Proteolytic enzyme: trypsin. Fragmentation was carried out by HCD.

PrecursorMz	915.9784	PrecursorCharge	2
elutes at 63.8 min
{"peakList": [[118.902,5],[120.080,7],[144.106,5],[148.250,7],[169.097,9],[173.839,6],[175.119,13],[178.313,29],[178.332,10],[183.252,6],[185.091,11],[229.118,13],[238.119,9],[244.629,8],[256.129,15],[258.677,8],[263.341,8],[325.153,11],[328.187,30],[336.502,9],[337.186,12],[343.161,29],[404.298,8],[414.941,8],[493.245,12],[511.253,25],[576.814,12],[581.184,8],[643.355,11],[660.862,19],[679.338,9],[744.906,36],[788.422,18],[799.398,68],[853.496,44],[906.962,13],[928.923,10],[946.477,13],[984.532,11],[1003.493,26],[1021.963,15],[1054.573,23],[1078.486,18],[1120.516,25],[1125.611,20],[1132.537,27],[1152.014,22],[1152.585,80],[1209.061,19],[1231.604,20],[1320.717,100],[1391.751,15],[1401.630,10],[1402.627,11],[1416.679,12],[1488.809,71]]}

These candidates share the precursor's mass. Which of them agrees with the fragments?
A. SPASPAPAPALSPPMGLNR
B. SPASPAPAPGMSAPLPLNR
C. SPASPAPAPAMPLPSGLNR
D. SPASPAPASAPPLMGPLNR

SPASPAPAPAMPLPSGLNR, choice C. The b and y ions that match come to 14 for A, 13 for B, 16 for C and 13 for D.

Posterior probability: 99%
Fragment matches: y1 (175.119), y6 (643.355), y8 (853.496), y9 (984.532), y11^2+ (576.814), y13 (1320.717), y13^2+ (660.862), y14 (1391.751), y15 (1488.809), y15^2+ (744.906), y16^2+ (788.422), b2 (185.091), b3 (256.129), b4 (343.161), b6 (511.253), b8 (679.338), b3-H2O (238.119), b4-H2O (325.153), b6-H2O (493.245), parent-H2O^2+ (906.962), internal-PA (169.097), internal-PAPA (337.186)